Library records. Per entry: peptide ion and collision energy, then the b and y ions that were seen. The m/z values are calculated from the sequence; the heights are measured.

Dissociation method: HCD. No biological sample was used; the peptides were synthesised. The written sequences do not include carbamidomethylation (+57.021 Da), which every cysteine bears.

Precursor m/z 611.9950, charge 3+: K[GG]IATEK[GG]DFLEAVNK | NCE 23
(147.113, 10%) [y1]
(261.156, 39%) [y2]
(337.198, 3%) [y6^2]
(356.229, 41%) [b2]
(360.224, 13%) [y3]
(410.732, 7%) [y7^2]
(427.266, 23%) [b3]
(431.261, 33%) [y4]
(450.251, 33%) [b6^2]
(468.245, 3%) [y8^2]
(507.764, 56%) [b7^2]
(528.314, 11%) [b4]
(560.304, 100%) [y5]
(581.299, 52%) [b8^2]
(589.314, 34%) [y9^2]
(637.841, 54%) [b9^2]
(653.836, 9%) [y10^2]
(657.357, 25%) [b5]
(673.388, 86%) [y6]
(702.362, 27%) [b10^2]
(704.359, 40%) [y11^2]
(737.880, 28%) [b11^2]
(739.878, 86%) [y12^2]
(787.415, 24%) [b12^2]
(796.420, 7%) [y13^2]
(820.456, 54%) [y7]
(844.436, 10%) [b13^2]
(899.495, 5%) [b6]
(935.483, 51%) [y8]
(1014.521, 9%) [b7]
(1161.590, 4%) [b8]

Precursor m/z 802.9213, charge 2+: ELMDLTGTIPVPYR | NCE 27
(175.119, 4%) [y1]
(243.134, 22%) [b2]
(338.182, 1%) [y2]
(374.174, 3%) [b3]
(435.235, 46%) [y3]
(489.201, 16%) [b4]
(534.303, 3%) [y4]
(602.285, 9%) [b5]
(631.356, 100%) [y5]
(703.333, 7%) [b6]
(744.440, 20%) [y6]
(760.355, 2%) [b7]
(845.488, 16%) [y7]
(861.402, 4%) [b8]
(902.509, 68%) [y8]
(974.486, 3%) [b9]
(1003.557, 73%) [y9]
(1116.641, 14%) [y10]
(1231.668, 25%) [y11]
(1362.709, 15%) [y12]

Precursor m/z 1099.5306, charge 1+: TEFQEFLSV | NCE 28
(205.118, 8%) [y2]
(231.098, 46%) [b2]
(318.202, 4%) [y3]
(378.166, 38%) [b3]
(465.271, 4%) [y4]
(506.225, 46%) [b4]
(594.313, 2%) [y5]
(635.267, 100%) [b5]
(722.372, 4%) [y6]
(782.336, 60%) [b6]
(895.420, 35%) [b7]
(982.452, 9%) [b8]

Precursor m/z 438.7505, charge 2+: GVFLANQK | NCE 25
(147.113, 2%) [y1]
(157.097, 34%) [b2]
(275.171, 5%) [y2]
(287.171, 1%) [y5^2]
(304.166, 32%) [b3]
(360.706, 54%) [y6^2]
(389.214, 17%) [y3]
(417.250, 3%) [b4]
(460.251, 100%) [y4]
(573.336, 54%) [y5]
(720.404, 78%) [y6]

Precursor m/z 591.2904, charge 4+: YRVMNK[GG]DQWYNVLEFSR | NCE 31
(175.119, 7%) [y1]
(205.113, 1%) [y3^2]
(262.151, 7%) [y2]
(320.172, 5%) [b2]
(326.177, 5%) [y5^2]
(409.219, 41%) [y3]
(419.240, 3%) [b3]
(453.734, 3%) [b6^2]
(511.248, 3%) [b7^2]
(538.262, 100%) [y4]
(550.281, 10%) [b4]
(571.272, 2%) [b12^3]
(575.277, 5%) [b8^2]
(651.346, 70%) [y5]
(664.324, 9%) [b5]
(668.317, 17%) [b9^2]
(749.848, 16%) [b10^2]
(806.870, 26%) [b11^2]
(856.404, 18%) [b12^2]
(864.457, 9%) [y7]
(906.461, 3%) [b6]
(1021.488, 4%) [b7]
(1027.521, 1%) [y8]
(1149.547, 4%) [b8]

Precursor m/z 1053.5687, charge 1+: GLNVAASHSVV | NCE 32
(171.113, 13%) [b2]
(285.156, 79%) [b3]
(384.224, 32%) [b4]
(441.246, 100%) [y4]
(455.261, 25%) [b5]
(526.298, 27%) [b6]
(528.278, 47%) [y5]
(599.315, 30%) [y6]
(613.330, 30%) [b7]
(670.352, 22%) [y7]
(750.389, 53%) [b8]
(769.420, 6%) [y8]
(837.421, 88%) [b9]
(883.463, 7%) [y9]
(936.490, 27%) [b10]

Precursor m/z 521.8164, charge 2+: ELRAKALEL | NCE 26
(132.102, 8%) [y1]
(243.134, 73%) [b2]
(261.145, 19%) [y2]
(335.206, 2%) [b6^2]
(374.229, 6%) [y3]
(391.748, 20%) [b7^2]
(399.235, 6%) [b3]
(400.753, 3%) [y7^2]
(445.266, 2%) [y4]
(456.269, 100%) [b8^2]
(457.295, 52%) [y8^2]
(470.272, 4%) [b4]
(573.361, 2%) [y5]
(598.367, 22%) [b5]
(644.398, 4%) [y6]
(669.404, 29%) [b6]
(782.488, 64%) [b7]
(800.499, 3%) [y7]
(911.531, 10%) [b8]

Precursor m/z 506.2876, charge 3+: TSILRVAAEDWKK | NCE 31
(147.113, 23%) [y1]
(189.087, 27%) [b2]
(231.147, 2%) [y3^2]
(275.208, 7%) [y2]
(286.182, 4%) [b5^2]
(335.716, 3%) [b6^2]
(353.182, 1%) [y5^2]
(371.235, 2%) [b7^2]
(388.701, 2%) [y6^2]
(424.219, 2%) [y7^2]
(461.287, 18%) [y3]
(551.804, 9%) [y9^2]
(571.356, 3%) [b5]
(576.314, 7%) [y4]
(608.346, 53%) [y10^2]
(664.888, 100%) [y11^2]
(705.357, 6%) [y5]
(708.404, 69%) [y12^2]
(741.462, 2%) [b7]
(776.394, 10%) [y6]
(812.499, 2%) [b8]
(847.431, 3%) [y7]
(946.499, 2%) [y8]
(1056.568, 2%) [b10]

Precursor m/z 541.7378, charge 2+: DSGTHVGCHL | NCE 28
(132.102, 3%) [y1]
(203.066, 12%) [b2]
(260.088, 4%) [b3]
(269.161, 32%) [y2]
(361.135, 10%) [b4]
(361.674, 42%) [y6^2]
(412.198, 16%) [y7^2]
(429.191, 6%) [y3]
(440.708, 57%) [y8^2]
(476.191, 99%) [b9^2]
(484.224, 100%) [y9^2]
(486.213, 73%) [y4]
(498.194, 34%) [b5]
(585.281, 44%) [y5]
(597.263, 35%) [b6]
(654.284, 6%) [b7]
(722.340, 36%) [y6]
(814.315, 30%) [b8]
(823.388, 6%) [y7]
(880.409, 11%) [y8]
(951.374, 6%) [b9]

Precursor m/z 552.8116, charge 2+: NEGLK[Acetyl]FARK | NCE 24
(147.113, 10%) [y1]
(244.093, 63%) [b2]
(301.114, 38%) [b3]
(303.214, 12%) [y2]
(346.216, 2%) [y5^2]
(374.251, 16%) [y3]
(402.758, 5%) [y6^2]
(414.198, 19%) [b4]
(431.269, 97%) [y7^2]
(479.759, 15%) [b8^2]
(495.790, 50%) [y8^2]
(521.319, 48%) [y4]
(584.304, 10%) [b5]
(691.425, 66%) [y5]
(731.372, 4%) [b6]
(802.409, 2%) [b7]
(804.509, 15%) [y6]
(861.531, 100%) [y7]
(958.510, 13%) [b8]
(990.573, 2%) [y8]

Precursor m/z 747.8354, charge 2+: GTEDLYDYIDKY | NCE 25
(159.076, 44%) [b2]
(182.081, 29%) [y1]
(288.119, 12%) [b3]
(310.176, 53%) [y2]
(403.146, 61%) [b4]
(425.203, 85%) [y3]
(490.224, 2%) [y7^2]
(516.230, 61%) [b5]
(538.287, 36%) [y4]
(546.766, 3%) [y8^2]
(657.298, 1%) [b11^2]
(668.801, 9%) [y10^2]
(679.293, 16%) [b6]
(701.350, 32%) [y5]
(719.325, 3%) [y11^2]
(794.320, 9%) [b7]
(816.377, 61%) [y6]
(957.384, 10%) [b8]
(979.441, 100%) [y7]
(1070.468, 8%) [b9]
(1092.525, 27%) [y8]
(1185.495, 5%) [b10]
(1207.552, 42%) [y9]
(1313.590, 3%) [b11]
(1336.594, 21%) [y10]

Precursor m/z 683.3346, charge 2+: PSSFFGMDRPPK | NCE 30
(147.113, 8%) [y1]
(185.092, 30%) [b2]
(244.166, 5%) [y2]
(272.124, 27%) [b3]
(341.218, 22%) [y3]
(419.193, 19%) [b4]
(474.242, 5%) [y8^2]
(497.319, 27%) [y4]
(547.776, 5%) [y9^2]
(566.261, 8%) [b5]
(591.292, 16%) [y10^2]
(612.346, 14%) [y5]
(634.808, 19%) [y11^2]
(743.387, 14%) [y6]
(800.408, 100%) [y7]
(869.350, 5%) [b8]
(947.477, 81%) [y8]
(1025.451, 11%) [b9]
(1094.545, 24%) [y9]
(1181.577, 30%) [y10]
(1268.609, 24%) [y11]